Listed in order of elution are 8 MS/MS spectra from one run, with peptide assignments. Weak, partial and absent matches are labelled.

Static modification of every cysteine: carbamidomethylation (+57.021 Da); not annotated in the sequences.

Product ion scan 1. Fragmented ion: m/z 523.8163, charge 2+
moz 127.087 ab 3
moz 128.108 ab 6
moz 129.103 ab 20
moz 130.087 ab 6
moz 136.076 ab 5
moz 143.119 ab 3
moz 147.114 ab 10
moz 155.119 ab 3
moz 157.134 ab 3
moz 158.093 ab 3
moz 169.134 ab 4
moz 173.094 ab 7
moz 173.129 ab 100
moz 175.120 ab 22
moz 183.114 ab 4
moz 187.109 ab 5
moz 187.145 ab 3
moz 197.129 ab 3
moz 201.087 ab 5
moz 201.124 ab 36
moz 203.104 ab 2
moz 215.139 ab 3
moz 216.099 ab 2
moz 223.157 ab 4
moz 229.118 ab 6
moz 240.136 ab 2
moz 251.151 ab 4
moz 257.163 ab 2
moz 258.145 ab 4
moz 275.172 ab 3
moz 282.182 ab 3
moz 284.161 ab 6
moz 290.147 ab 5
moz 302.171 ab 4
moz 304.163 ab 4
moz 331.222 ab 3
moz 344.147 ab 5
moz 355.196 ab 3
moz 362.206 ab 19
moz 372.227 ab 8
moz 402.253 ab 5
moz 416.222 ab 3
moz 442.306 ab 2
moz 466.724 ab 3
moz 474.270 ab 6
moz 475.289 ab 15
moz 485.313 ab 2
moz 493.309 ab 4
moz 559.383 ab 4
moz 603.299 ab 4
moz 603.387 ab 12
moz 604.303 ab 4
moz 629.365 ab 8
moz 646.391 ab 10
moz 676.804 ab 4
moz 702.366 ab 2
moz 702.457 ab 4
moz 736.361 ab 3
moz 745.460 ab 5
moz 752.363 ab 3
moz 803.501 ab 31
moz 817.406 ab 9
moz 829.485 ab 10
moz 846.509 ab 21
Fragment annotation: [(129.103, "y1-H2O"), (130.087, "y1-NH3"), (147.114, "y1"), (173.129, "a2"), (183.114, "b2-H2O"), (201.124, "b2"), (216.099, "int. SQ"), (257.163, "y2-H2O"), (258.145, "y2-NH3"), (275.172, "y2"), (284.161, "b3-H2O"), (302.171, "b3"), (362.206, "y3"), (372.227, "int. TVK[Carbamyl]"), (475.289, "y4"), (485.313, "int. TVK[Carbamyl]I"), (629.365, "y5-NH3"), (646.391, "y5"), (745.460, "y6"), (829.485, "y7-NH3"), (846.509, "y7")]
Matches:
1. TVTVK[Carbamyl]ISQK, probability 0.90

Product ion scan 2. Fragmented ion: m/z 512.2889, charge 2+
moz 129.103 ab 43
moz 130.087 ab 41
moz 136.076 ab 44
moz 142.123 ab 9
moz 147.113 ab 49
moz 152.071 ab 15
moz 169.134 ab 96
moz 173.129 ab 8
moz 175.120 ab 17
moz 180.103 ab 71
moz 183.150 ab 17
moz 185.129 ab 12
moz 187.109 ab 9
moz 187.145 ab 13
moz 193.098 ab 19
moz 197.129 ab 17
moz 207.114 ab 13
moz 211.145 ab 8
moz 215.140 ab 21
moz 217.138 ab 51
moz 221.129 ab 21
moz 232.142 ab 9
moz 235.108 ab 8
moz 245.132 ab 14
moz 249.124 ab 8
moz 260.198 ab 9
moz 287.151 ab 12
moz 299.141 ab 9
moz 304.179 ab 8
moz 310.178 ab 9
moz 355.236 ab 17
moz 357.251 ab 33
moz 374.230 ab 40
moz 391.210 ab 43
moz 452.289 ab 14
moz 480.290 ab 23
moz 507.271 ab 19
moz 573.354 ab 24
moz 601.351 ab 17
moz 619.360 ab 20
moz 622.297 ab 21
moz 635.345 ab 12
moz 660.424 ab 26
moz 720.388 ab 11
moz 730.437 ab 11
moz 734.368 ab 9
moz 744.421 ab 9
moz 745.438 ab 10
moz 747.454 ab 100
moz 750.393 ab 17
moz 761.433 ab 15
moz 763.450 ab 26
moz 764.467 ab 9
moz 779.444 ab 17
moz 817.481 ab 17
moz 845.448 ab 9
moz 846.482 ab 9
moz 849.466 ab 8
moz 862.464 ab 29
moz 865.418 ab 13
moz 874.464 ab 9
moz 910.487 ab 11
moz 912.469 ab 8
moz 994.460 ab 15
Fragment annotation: no assignments
Matches: no confident match

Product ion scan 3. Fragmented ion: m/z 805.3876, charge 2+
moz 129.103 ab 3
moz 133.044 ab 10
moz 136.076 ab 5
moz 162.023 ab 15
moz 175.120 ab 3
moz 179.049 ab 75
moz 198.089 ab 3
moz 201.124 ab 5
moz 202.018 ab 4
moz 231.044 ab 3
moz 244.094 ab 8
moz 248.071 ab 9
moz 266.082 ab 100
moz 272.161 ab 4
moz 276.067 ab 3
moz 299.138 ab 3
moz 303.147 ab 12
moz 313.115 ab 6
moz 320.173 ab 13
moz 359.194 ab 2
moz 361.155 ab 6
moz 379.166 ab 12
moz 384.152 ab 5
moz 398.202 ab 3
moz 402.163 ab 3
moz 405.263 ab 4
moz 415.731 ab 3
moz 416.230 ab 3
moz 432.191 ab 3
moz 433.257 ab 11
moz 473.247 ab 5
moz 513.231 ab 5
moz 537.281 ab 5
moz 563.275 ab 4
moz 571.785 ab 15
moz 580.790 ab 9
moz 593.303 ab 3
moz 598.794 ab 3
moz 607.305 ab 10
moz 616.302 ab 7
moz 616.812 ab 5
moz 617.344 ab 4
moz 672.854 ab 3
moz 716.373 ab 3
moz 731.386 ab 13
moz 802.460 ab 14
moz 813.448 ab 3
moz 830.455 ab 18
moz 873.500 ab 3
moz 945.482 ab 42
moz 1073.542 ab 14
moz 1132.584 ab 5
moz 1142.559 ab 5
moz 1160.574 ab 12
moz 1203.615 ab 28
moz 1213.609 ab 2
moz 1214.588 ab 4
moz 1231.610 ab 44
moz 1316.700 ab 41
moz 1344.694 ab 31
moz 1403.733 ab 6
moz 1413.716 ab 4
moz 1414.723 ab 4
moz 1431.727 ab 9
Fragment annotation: [(133.044, "C(cam) immonium"), (136.076, "Y immonium"), (179.049, "y1"), (201.124, "int. LS"), (244.094, "int. DQ"), (248.071, "y2-H2O"), (266.082, "y2"), (272.161, "int. SAL"), (299.138, "int. PSN"), (303.147, "b2-NH3"), (320.173, "b2"), (359.194, "int. SALS"), (361.155, "y3-H2O"), (379.166, "y3"), (398.202, "int. PSNV"), (402.163, "int. DQSA"), (405.263, "a3"), (415.731, "b7 2+"), (416.230, "b3-NH3"), (432.191, "y4-H2O"), (433.257, "b3"), (473.247, "b8 2+"), (513.231, "int. PSNVD"), (571.785, "b10-H2O 2+"), (580.790, "b10 2+"), (607.305, "b11-H2O 2+"), (617.344, "b5"), (672.854, "b12 2+"), (716.373, "b13 2+"), (731.386, "b6"), (802.460, "a7"), (830.455, "b7"), (945.482, "b8"), (1073.542, "b9"), (1132.584, "a10"), (1142.559, "b10-H2O"), (1160.574, "b10"), (1203.615, "a11"), (1213.609, "b11-H2O"), (1214.588, "b11-NH3"), (1231.610, "b11"), (1316.700, "a12"), (1344.694, "b12"), (1403.733, "a13"), (1413.716, "b13-H2O"), (1414.723, "b13-H2O M+1"), (1431.727, "b13")]
Matches:
1. YRLPSNVDQSALSC, probability 0.99

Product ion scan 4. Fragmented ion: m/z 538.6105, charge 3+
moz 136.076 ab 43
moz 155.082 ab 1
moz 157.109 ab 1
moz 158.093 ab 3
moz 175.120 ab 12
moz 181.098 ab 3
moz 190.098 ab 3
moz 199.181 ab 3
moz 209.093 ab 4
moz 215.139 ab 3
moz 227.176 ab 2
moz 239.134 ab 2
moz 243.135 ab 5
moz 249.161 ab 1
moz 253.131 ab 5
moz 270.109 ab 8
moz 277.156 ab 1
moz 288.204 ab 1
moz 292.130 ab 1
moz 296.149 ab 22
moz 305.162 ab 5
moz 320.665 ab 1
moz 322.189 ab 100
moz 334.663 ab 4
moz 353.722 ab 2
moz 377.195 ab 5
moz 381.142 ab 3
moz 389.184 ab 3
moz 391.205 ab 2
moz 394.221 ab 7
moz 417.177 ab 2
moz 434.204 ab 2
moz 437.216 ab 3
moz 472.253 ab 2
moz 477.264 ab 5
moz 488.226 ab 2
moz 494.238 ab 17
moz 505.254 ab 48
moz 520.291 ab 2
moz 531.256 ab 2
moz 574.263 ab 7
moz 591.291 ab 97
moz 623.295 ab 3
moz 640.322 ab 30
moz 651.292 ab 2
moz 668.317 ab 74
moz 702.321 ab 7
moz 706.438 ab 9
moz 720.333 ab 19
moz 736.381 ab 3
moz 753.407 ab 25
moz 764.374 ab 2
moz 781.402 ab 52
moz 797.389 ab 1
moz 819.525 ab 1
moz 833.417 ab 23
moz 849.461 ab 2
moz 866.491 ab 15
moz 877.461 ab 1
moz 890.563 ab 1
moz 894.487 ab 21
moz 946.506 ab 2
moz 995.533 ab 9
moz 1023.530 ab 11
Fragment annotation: [(136.076, "Y immonium"), (155.082, "int. PG"), (157.109, "y1-H2O"), (158.093, "y1-NH3"), (175.120, "y1"), (199.181, "int. LL-CO"), (215.139, "int. LE-CO"), (227.176, "int. LL"), (243.135, "int. LE"), (249.161, "int. YL-CO"), (253.131, "b4 2+"), (270.109, "int. PGD"), (277.156, "int. YL"), (292.130, "int. YQ"), (296.149, "y5 2+"), (305.162, "y2-NH3"), (322.189, "y2"), (334.663, "b5 2+"), (377.195, "b3"), (391.205, "b6 2+"), (417.177, "int. PGDF"), (437.216, "y3"), (488.226, "b4-NH3"), (494.238, "y4"), (505.254, "b4"), (574.263, "y5-NH3"), (591.291, "y5"), (640.322, "a5"), (651.292, "b5-NH3"), (668.317, "b5"), (702.321, "y6-H2O"), (720.333, "y6"), (753.407, "a6"), (764.374, "b6-NH3"), (781.402, "b6"), (833.417, "y7"), (866.491, "a7"), (877.461, "b7-NH3"), (894.487, "b7"), (946.506, "y8"), (995.533, "a8"), (1023.530, "b8")]
Matches:
1. RGYQYLLEPGDFR, probability 0.99

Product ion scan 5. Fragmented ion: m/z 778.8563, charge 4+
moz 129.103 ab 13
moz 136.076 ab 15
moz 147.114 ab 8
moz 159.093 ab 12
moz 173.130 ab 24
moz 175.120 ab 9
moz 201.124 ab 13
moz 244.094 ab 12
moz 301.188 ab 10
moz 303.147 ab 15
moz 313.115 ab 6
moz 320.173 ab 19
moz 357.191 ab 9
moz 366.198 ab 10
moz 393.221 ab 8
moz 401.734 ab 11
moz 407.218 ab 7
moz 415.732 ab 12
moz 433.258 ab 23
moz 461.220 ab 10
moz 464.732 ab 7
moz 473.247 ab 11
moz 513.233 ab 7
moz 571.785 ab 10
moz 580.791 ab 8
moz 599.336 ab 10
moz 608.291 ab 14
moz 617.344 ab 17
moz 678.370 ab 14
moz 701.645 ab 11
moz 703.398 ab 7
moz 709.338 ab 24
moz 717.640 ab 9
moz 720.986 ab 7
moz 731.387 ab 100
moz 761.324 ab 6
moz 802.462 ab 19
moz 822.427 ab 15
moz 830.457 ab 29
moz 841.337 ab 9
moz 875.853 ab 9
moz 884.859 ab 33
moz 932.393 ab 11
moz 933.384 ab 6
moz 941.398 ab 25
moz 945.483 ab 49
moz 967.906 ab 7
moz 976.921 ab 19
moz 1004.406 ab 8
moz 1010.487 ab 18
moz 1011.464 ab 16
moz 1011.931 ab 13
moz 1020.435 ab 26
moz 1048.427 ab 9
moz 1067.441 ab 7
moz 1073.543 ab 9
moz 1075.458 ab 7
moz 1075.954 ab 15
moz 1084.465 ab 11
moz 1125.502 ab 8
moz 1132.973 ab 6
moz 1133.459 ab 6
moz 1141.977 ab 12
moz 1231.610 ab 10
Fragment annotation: [(129.103, "y1-H2O"), (136.076, "Y immonium"), (147.114, "y1"), (173.130, "int. LS-CO"), (201.124, "int. LS"), (244.094, "int. DQ"), (301.188, "y3"), (303.147, "b2-NH3"), (320.173, "b2"), (357.191, "b6-H2O 2+"), (366.198, "b6 2+"), (407.218, "b7-NH3 2+"), (415.732, "b7 2+"), (433.258, "b3"), (461.220, "y4"), (464.732, "b8-NH3 2+"), (473.247, "b8 2+"), (513.233, "int. PSNVD"), (571.785, "b10-H2O 2+"), (580.791, "b10 2+"), (599.336, "b5-H2O"), (608.291, "y5"), (617.344, "b5"), (709.338, "y6"), (731.387, "b6"), (761.324, "y14 2+"), (802.462, "a7"), (822.427, "y7"), (830.457, "b7"), (841.337, "y15 2+"), (875.853, "y16-H2O 2+"), (884.859, "y16 2+"), (932.393, "y17-H2O 2+"), (941.398, "y17 2+"), (945.483, "b8"), (967.906, "y18-H2O 2+"), (976.921, "y18 2+"), (1010.487, "y9"), (1011.931, "y19-NH3 2+"), (1020.435, "y19 2+"), (1073.543, "b9"), (1075.458, "y20-H2O 2+"), (1075.954, "y20-NH3 2+"), (1084.465, "y20 2+"), (1132.973, "y21-H2O 2+"), (1133.459, "y21-NH3 2+"), (1141.977, "y21 2+"), (1231.610, "b11")]
Matches:
1. YRLPSNVDQSALSCSLSADGMLTFCGPK and a calcium ion in place of two protons (+37.947 Da), position not fixed by the fragments, probability 0.90

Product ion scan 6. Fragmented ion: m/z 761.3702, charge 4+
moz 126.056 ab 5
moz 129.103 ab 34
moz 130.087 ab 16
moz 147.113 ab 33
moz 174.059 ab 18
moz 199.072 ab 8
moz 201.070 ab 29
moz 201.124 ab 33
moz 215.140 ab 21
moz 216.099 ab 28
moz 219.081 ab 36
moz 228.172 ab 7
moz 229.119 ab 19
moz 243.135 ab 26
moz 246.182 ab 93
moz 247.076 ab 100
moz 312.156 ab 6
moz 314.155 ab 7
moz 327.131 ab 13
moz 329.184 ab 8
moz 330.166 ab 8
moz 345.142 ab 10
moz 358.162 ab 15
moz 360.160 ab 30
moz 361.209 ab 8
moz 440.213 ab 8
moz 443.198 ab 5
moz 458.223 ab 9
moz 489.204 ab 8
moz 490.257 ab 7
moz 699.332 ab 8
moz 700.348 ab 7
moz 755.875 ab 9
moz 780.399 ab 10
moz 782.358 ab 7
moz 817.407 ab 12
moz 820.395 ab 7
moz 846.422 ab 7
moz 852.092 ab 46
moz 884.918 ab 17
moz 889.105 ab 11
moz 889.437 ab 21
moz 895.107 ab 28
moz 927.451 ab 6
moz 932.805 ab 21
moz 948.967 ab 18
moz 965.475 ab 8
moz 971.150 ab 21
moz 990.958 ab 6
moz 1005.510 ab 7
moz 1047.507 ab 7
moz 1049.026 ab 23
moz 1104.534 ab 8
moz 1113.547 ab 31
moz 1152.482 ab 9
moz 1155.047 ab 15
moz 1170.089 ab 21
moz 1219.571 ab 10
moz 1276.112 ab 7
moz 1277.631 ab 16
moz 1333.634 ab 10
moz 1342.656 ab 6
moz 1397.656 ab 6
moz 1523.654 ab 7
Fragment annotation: [(129.103, "y1-H2O"), (130.087, "y1-NH3"), (147.113, "y1"), (201.124, "int. SL"), (215.140, "int. LE-CO"), (216.099, "int. SQ"), (219.081, "a2"), (228.172, "y2-H2O"), (229.119, "int. DL"), (243.135, "int. LE"), (246.182, "y2"), (247.076, "b2"), (312.156, "int. LES-H2O"), (327.131, "int. ESQ-H2O"), (329.184, "int. SQI"), (330.166, "int. LES"), (345.142, "int. ESQ"), (358.162, "int. DLE"), (360.160, "b3"), (361.209, "y3"), (458.223, "int. LESQ"), (489.204, "b4"), (490.257, "y4"), (699.332, "y12 2+"), (755.875, "y13 2+"), (780.399, "y20 3+"), (782.358, "y6"), (820.395, "y14 2+"), (852.092, "y22 3+"), (884.918, "y15 2+"), (895.107, "y23 3+"), (932.805, "y24 3+"), (948.967, "y16 2+"), (971.150, "y25 3+"), (1005.510, "y17 2+"), (1049.026, "y18 2+"), (1104.534, "y19-H2O 2+"), (1113.547, "y19 2+"), (1170.089, "y20 2+"), (1277.631, "y22 2+"), (1333.634, "y23-NH3 2+"), (1397.656, "y12")]
Matches:
1. MDLESQIESLKEELGSLSRN[Deamidated]YEEDVK, probability 0.95

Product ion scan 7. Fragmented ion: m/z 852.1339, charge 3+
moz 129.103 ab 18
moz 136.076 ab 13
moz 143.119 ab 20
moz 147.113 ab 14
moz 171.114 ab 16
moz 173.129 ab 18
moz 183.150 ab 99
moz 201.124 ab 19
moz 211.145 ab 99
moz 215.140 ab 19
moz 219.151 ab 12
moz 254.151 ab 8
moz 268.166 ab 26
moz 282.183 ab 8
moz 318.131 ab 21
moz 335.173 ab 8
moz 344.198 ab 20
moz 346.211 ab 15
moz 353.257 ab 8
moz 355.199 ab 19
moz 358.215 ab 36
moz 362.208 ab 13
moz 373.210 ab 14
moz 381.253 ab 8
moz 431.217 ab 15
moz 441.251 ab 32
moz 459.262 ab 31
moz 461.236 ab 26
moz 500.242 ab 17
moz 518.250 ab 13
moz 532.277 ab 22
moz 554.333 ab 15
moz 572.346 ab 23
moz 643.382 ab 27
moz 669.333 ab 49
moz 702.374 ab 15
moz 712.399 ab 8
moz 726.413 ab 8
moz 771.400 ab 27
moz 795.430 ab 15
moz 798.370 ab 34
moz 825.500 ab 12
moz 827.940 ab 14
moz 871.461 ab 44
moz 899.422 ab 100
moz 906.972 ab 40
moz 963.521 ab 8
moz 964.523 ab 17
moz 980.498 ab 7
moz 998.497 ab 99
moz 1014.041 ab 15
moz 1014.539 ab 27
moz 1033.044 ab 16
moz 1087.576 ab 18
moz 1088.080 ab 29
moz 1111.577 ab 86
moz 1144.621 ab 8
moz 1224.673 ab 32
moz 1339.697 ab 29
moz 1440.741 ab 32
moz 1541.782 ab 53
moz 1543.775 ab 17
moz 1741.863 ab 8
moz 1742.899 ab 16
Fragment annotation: [(129.103, "y1-H2O"), (143.119, "a2"), (147.113, "y1"), (171.114, "b2"), (183.150, "int. PL-CO"), (201.124, "y2-NH3"), (211.145, "int. PL"), (215.140, "int. TL"), (268.166, "b3"), (282.183, "int. APL"), (318.131, "int. TTD"), (335.173, "y6 2+"), (344.198, "int. LFT-H2O"), (346.211, "y3"), (353.257, "a4"), (358.215, "int. PLF"), (362.208, "int. LFT"), (373.210, "int. TLAS"), (381.253, "b4"), (431.217, "int. ITTD"), (459.262, "int. PLFT"), (461.236, "y4"), (532.277, "y5"), (572.346, "int. PLFTL"), (643.382, "int. PLFTLA"), (669.333, "y6"), (771.400, "y14 2+"), (795.430, "y22 3+"), (798.370, "y7"), (827.940, "y15 2+"), (871.461, "y16 2+"), (899.422, "y8"), (906.972, "y17 2+"), (963.521, "y18 2+"), (980.498, "y9-H2O"), (998.497, "y9"), (1014.041, "y19 2+"), (1014.539, "y19 2+ M+1"), (1087.576, "y20 2+"), (1088.080, "y20 2+ M+1"), (1111.577, "y10"), (1224.673, "y11"), (1339.697, "y12"), (1440.741, "y13"), (1541.782, "y14")]
Matches:
1. VAPLFTLASITTDIIVTEHAN[Deamidated]QAK, probability 0.95

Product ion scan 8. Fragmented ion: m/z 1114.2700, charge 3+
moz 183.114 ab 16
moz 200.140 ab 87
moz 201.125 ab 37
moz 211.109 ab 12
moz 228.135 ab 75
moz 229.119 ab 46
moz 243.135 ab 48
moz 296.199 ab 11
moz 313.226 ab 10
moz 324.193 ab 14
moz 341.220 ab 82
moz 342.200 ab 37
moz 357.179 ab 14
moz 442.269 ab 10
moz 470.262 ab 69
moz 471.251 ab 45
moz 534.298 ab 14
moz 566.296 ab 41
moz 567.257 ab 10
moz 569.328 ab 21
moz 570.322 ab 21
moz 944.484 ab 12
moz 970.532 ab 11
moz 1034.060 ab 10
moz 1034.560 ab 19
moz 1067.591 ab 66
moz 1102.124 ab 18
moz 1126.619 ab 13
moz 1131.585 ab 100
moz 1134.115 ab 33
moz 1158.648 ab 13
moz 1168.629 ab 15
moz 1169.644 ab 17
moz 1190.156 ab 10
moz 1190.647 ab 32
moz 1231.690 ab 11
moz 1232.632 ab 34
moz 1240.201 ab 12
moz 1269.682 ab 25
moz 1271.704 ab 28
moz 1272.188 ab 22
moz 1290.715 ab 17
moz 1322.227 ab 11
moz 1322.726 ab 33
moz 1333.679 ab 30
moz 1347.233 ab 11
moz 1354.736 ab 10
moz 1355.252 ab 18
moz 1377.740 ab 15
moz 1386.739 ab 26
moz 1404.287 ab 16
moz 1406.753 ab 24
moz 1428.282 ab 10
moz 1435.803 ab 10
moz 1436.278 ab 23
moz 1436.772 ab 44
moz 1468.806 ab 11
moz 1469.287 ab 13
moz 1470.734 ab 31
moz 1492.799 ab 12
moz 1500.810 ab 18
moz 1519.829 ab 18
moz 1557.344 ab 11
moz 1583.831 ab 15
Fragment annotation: [(183.114, "int. IS-H2O"), (200.140, "a2"), (201.125, "int. IS"), (211.109, "b2-NH3"), (228.135, "b2"), (229.119, "int. EV"), (243.135, "int. LE"), (313.226, "a3"), (324.193, "b3-NH3"), (341.220, "b3"), (357.179, "int. EVQ"), (442.269, "a4"), (470.262, "b4"), (534.298, "y11-CH4SO 2+"), (566.296, "y11 2+"), (567.257, "y5"), (569.328, "b5"), (944.484, "b8-NH3"), (970.532, "y10-CH4SO"), (1034.060, "y19 2+"), (1034.560, "y19 2+ M+1"), (1067.591, "y11-CH4SO"), (1131.585, "y11"), (1134.115, "y21 2+"), (1158.648, "y22-CH4SO 2+"), (1168.629, "y12-CH4SO"), (1190.647, "y22 2+"), (1232.632, "y12"), (1269.682, "y13-CH4SO"), (1272.188, "y23 2+"), (1290.715, "y24-CH4SO 2+"), (1322.726, "y24 2+"), (1333.679, "y13"), (1354.736, "y25-CH4SO 2+"), (1377.740, "y25-H2O 2+"), (1386.739, "y25 2+"), (1406.753, "y14-CH4SO"), (1436.278, "y26 2+"), (1436.772, "y26 2+ M+1"), (1470.734, "y14"), (1500.810, "y27 2+"), (1519.829, "y15-CH4SO"), (1557.344, "y28 2+"), (1583.831, "y15")]
Matches:
1. NLLEVQTYISILQ[Deamidated]QIIHTTPPASIVTSGM[Oxidation]R, probability 0.55
2. NLLEVQTYISILQQ[Deamidated]IIHTTPPASIVTSGM[Oxidation]R, probability 0.40
The doubt is over which residue is modified.

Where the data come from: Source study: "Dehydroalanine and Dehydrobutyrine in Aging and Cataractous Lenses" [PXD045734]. Sample organism: Homo sapiens. Sample details: material: lens fiber cells; extract: urea-insoluble fraction; lens region: inner nucleus. The digesting enzyme was trypsin. Mass spectrometer: Q Exactive. Fragmentation method: HCD.